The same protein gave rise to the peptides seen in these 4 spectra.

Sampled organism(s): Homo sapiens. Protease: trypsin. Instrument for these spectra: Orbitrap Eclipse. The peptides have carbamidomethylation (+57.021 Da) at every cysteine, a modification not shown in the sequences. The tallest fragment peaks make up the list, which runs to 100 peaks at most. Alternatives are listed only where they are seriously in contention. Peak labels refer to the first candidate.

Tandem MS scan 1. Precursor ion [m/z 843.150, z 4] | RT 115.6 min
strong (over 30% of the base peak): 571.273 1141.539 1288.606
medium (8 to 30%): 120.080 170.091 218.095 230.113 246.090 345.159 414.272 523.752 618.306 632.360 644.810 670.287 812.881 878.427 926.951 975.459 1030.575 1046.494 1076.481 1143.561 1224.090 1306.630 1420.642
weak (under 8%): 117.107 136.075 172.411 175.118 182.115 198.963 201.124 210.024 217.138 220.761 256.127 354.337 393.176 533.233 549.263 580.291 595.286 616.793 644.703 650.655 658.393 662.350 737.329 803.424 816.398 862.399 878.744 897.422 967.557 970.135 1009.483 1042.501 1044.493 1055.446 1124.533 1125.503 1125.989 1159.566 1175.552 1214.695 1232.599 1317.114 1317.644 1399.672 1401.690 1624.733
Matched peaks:
* 175.118 = y1 +R
* 533.233 = y4 +END
* 670.287 = y5 +H
* 897.422 = y7 +NI
* 1044.493 = y8 +F
* 1141.539 = y9 +P
* 571.273 = y9++
* 1288.606 = y10 +F
* 644.810 = y10++
* 1401.690 = y11 +I
* 878.427 = y15++
* 926.951 = y16++ +P
* 618.306 = y16+++
* 650.655 = y17+++ +P
* 1175.552 = y20++ +DRE
* 1224.090 = y21++ +P
* 816.398 = y21+++
* 1317.114 = y22++ +W
* 975.459 = y24+++ +QY
* 246.090 = b2 +NM
* 345.159 = b3 +V
* 737.329 = b6 +TQY
* 1420.642 = b11
* 218.095 = a2
* 201.124 = internal-VT
* 230.113 = internal-TQ
* 393.176 = internal-TQY
* 549.263 = internal-PPPGEA
* 595.286 = internal-PDREP
* 120.080 = immonium F
* 136.075 = immonium Y
Best candidate: NMVTQYWPDREPPPGEAIFPFNIHENDR
Assignment confidence: secure
Alternative assignments: n/a

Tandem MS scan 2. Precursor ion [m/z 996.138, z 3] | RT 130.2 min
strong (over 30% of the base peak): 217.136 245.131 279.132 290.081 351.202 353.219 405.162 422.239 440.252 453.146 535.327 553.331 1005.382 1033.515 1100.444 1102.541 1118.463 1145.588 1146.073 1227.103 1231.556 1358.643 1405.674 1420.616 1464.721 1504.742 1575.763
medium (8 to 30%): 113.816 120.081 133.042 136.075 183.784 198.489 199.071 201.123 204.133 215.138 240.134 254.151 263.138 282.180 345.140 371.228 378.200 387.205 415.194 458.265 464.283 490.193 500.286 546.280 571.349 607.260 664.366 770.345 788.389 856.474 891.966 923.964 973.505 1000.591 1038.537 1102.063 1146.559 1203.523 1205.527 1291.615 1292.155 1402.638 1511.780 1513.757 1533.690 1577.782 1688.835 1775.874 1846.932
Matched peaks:
* 204.133 = y2 +GK
* 351.202 = y3 +F
* 464.283 = y4 +I
* 664.366 = y6 +AE
* 1405.674 = y12
* 1504.742 = y13 +V
* 1575.763 = y14 +A
* 788.389 = y14++
* 1688.835 = y15 +I
* 1775.874 = y16 +S
* 1846.932 = y17 +A
* 923.964 = y17++
* 973.505 = y18++ +V
* 1102.063 = y20++ +QE
* 1145.588 = y21++ +S
* 1227.103 = y22++ +Y
* 1291.615 = y23++ +E
* 245.131 = b2 +MI
* 405.162 = b3 +C
* 1511.780 = y14-CH4SO
* 891.966 = y17-CH4SO++
* 217.136 = a2
* 345.140 = internal-SQE
* 371.228 = internal-VASI
* 453.146 = internal-CEY
* 120.081 = immonium F
* 133.042 = immonium C(cam)
* 136.075 = immonium Y
Best candidate: MICEYSQEVASIAVDM[+15.9949]TQHLAEIFGK
Assignment confidence: secure
Alternative assignments: n/a

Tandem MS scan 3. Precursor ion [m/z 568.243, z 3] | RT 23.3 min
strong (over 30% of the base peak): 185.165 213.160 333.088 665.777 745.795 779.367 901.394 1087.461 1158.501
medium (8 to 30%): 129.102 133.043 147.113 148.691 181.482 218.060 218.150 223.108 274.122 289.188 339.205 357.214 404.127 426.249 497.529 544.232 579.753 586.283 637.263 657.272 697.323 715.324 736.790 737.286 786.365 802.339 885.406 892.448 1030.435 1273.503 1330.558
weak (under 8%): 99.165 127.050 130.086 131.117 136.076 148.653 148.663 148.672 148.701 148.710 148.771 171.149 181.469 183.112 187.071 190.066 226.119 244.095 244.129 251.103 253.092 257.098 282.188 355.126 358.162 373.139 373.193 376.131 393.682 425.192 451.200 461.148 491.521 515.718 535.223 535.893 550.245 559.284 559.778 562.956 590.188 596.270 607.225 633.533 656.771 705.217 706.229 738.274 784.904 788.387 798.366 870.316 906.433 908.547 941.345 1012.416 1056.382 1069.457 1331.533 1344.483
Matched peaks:
* 147.113 = y1 +K
* 218.150 = y2 +A
* 289.188 = y3 +A
* 426.249 = y4 +H
* 586.283 = y5 +C
* 715.324 = y6 +E
* 358.162 = y6++
* 786.365 = y7 +A
* 393.682 = y7++
* 901.394 = y8 +D
* 451.200 = y8++
* 1030.435 = y9 +E
* 515.718 = y9++
* 1087.461 = y10 +G
* 544.232 = y10++
* 1158.501 = y11 +A
* 579.753 = y11++
* 1273.503 = y12 +D
* 637.263 = y12++
* 1330.558 = y13 +G
* 665.777 = y13++
* 745.795 = y14++ +C
* 497.529 = y14+++
* 213.160 = b2 +VL
* 373.193 = b3 +C
* 802.339 = b8
* 129.102 = y1-H2O
* 130.086 = y1-NH3
* 697.323 = y6-H2O
* 1012.416 = y9-H2O
* 1069.457 = y10-H2O
* 535.223 = y10-H2O++
* 656.771 = y13-H2O++
* 657.272 = y13-NH3++
* 736.790 = y14-H2O++
* 737.286 = y14-NH3++
* 185.165 = a2
* 187.071 = internal-DA
* 190.066 = internal-CG-CO
* 218.060 = internal-CG
* 244.095 = internal-GDA
* 274.122 = internal-LC
* 333.088 = internal-CGD
* 373.139 = internal-DAGE
* 404.127 = internal-CGDA
* 133.043 = immonium C(cam)
Best candidate: VLCGDAGEDAECHAAK
Assignment confidence: secure
Alternative assignments: n/a

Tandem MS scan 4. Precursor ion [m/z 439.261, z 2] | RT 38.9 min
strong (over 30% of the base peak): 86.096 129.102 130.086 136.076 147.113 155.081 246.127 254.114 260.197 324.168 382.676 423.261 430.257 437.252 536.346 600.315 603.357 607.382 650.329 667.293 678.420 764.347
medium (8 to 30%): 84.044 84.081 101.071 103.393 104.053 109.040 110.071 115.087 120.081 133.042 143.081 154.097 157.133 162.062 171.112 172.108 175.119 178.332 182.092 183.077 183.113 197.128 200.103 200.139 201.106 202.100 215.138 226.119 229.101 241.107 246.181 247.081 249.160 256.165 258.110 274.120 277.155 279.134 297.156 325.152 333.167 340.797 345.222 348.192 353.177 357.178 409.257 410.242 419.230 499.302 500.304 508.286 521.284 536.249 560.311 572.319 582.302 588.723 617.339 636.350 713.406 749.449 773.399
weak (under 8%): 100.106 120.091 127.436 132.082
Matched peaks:
* 147.113 = y1 +K
* 260.197 = y2 +L
* 423.261 = y3 +Y
* 536.346 = y4 +I
* 607.382 = y5 +A
* 678.420 = y6 +A
* 200.103 = b2 +QA
* 129.102 = y1-H2O
* 130.086 = y1-NH3
* 182.092 = b2-H2O
* 183.077 = b2-NH3
* 254.114 = b3-NH3
* 324.168 = b4-H2O
* 325.152 = b4-NH3
* 437.252 = b5-H2O
* 600.315 = b6-H2O
* 101.071 = a1
* 172.108 = a2
* 430.257 = precursor-H2O++
* 115.087 = internal-AA-CO
* 143.081 = internal-AA
* 249.160 = internal-IY-CO
* 256.165 = internal-AAI
* 277.155 = internal-IY
* 348.192 = internal-AIY
* 419.230 = internal-AAIY
* 84.044 = immonium Q-NH3
* 84.081 = immonium K-NH3
* 86.096 = immonium L/I
* 136.076 = immonium Y
Best candidate: QAAAIYLK
Assignment confidence: secure
Alternative assignments: n/a

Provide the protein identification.
Importin-8 (IPO8, O15397).

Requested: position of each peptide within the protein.
QAAAIYLK (54-61), NMVTQYWPDREPPPGEAIFPFNIHENDR (62-89), MICEYSQEVASIAVDMTQHLAEIFGK (566-591), VLCGDAGEDAECHAAK (725-740).

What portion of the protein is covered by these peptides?
8% of the sequence (78 out of 1037 residues).